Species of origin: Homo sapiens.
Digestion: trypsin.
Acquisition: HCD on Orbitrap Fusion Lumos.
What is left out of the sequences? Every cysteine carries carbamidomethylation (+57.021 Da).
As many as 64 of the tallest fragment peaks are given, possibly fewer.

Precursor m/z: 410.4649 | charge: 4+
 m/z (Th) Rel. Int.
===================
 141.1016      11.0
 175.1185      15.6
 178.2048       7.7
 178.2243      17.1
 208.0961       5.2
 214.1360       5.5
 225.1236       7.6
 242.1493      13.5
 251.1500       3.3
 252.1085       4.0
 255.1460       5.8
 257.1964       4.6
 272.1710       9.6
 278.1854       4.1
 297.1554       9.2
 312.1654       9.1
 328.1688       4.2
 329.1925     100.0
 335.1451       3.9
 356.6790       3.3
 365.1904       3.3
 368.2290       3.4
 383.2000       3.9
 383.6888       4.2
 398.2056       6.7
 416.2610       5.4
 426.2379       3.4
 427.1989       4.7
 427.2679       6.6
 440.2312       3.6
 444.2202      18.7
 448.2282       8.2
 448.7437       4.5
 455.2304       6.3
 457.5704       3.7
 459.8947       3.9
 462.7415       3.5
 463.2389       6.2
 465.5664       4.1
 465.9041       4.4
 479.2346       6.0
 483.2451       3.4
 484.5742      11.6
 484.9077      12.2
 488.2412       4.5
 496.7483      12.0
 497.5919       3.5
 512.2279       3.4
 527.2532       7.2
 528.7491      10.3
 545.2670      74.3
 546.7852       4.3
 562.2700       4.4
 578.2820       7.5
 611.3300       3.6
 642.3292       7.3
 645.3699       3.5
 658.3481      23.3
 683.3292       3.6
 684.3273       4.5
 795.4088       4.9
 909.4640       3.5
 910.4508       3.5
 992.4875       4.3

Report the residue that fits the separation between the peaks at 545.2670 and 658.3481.
The distance between the peaks is 113.0811, which fits the residue mass of leucine or isoleucine (L/I), 113.0841.

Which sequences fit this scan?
{"LQK[+114.0429]VM[+15.9949]NHITDGPR": "99%"}

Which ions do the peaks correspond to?
175.1185: y1, 225.1236: b2-NH3, 242.1493: b2, 251.1500: internal-HI, 252.1085: internal-NH, 255.1460: y2-NH3, 272.1710: y2, 312.1654: y3-NH3, 329.1925: y3, 365.1904: internal-NHI, 398.2056: y7++, 444.2202: y4, 455.2304: y8++, 496.7483: y9-CH4SO++, 512.2279: internal-M[+15.9949]NHI, 527.2532: y5-H2O, 528.7491: y9++, 545.2670: y5, 578.2820: y10++, 658.3481: y6, 795.4088: y7, 992.4875: y9-CH4SO

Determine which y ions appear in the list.
y1, y2, y3, y4, y5, y6, y7, y8, y9 and y10.

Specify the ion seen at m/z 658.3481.
m/z 658.3481 corresponds to y6, i.e. the last 6 residues (ITDGPR), charge 1+.

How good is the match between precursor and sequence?
The calculated m/z comes out at 410.4650, for an error of -0.2 ppm.

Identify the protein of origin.
E3 ubiquitin-protein ligase RNF213 (RNF213, Q63HN8), residues 507 to 519.